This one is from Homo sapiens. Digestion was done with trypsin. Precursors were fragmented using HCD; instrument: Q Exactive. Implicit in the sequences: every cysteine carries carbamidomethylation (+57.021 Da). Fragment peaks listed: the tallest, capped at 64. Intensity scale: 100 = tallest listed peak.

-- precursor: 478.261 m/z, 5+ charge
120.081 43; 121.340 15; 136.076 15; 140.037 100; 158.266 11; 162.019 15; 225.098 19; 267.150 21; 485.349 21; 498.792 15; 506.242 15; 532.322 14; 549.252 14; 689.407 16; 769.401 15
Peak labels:
m/z 532.322: y4+
m/z 498.792: y8++
m/z 225.098: b2+
m/z 506.242: b8++
m/z 120.081: imm. F
m/z 136.076: imm. Y
Peptide: SHFELPHYPGLLAHQKPFIR (confidence 60%)